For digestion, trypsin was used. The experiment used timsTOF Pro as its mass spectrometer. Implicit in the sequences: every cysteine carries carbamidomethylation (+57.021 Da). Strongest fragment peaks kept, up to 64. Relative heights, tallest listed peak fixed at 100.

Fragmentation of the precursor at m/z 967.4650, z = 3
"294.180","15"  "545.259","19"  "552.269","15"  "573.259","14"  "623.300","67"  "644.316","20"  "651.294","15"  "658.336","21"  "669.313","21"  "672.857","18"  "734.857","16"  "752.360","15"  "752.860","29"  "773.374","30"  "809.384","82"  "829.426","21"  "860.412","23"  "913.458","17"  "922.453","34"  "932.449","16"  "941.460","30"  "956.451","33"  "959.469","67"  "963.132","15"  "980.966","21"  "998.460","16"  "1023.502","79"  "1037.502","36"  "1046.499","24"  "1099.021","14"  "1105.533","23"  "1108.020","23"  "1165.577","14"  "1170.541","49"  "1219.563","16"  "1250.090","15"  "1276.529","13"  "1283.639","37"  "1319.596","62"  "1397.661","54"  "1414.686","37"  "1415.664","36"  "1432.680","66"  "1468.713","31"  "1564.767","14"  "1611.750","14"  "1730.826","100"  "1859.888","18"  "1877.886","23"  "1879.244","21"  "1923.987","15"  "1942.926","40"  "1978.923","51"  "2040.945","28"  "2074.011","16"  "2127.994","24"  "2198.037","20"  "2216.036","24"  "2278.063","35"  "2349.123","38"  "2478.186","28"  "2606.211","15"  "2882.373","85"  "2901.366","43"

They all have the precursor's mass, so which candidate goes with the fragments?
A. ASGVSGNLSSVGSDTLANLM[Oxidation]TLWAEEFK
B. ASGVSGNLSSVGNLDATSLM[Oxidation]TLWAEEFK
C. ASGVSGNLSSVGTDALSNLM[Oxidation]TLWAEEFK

Choose A, ASGVSGNLSSVGSDTLANLM[Oxidation]TLWAEEFK.

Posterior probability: 0.99
Interpreted peaks:
294.180: y2+
552.269: y4+
573.259: b7+
623.300: y5+
669.313: b8-NH3+
734.857: y12++
773.374: b9+
809.384: y6+
860.412: b10+
922.453: y7+
941.460: b11-H2O+
959.469: b11+
1023.502: y8+
1099.021: y20-H2O++
1108.020: y20++
1170.541: y9+
1250.090: y23++
1283.639: y10+
1319.596: b15+
1397.661: y11+
1414.686: b16-H2O+
1415.664: b16-NH3+
1432.680: b16+
1468.713: y12+
1564.767: y13-NH3+
1730.826: b19+
1859.888: b20-H2O+
1877.886: b20+
1978.923: b21+
2040.945: y18+
2074.011: b22-H2O+
2127.994: y19+
2198.037: y20-NH3+
2278.063: b23+
2349.123: b24+
2478.186: b25+